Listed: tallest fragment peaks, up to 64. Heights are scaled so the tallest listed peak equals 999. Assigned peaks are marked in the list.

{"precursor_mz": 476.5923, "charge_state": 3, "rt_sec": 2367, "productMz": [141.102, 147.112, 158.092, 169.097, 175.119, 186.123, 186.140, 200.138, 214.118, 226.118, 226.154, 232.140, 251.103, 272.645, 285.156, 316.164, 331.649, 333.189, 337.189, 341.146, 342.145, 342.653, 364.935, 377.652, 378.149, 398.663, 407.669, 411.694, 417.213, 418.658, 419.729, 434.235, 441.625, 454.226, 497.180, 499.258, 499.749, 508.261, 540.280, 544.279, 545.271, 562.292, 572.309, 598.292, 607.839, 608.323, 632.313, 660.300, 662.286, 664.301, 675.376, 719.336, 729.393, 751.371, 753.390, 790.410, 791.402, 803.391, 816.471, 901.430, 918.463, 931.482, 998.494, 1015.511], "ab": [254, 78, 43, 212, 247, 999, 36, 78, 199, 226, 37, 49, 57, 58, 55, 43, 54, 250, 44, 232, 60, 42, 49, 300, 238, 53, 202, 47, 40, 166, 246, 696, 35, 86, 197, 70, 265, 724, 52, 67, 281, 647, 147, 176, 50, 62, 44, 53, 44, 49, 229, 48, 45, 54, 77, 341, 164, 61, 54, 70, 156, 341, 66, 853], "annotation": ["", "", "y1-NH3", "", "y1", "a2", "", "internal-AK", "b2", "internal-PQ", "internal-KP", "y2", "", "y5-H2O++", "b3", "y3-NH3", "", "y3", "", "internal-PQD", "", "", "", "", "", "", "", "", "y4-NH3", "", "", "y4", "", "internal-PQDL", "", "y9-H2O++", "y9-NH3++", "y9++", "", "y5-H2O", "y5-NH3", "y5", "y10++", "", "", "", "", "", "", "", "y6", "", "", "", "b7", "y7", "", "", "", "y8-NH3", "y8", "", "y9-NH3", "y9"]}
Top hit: NVAKPQDLQTTGR
Estimated probability: 99%
Elemental formula: C59H102N20O21; Bond coverage: 11 of 12; Measured neutral mass: 1426.755 Da; Residues the ladder does not order: N1-V2

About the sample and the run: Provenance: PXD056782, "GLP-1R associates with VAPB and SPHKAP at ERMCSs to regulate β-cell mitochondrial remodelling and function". The analysed material came from Rattus norvegicus. For digestion, trypsin was used. Instrument used: Q Exactive. Fragmentation used: HCD.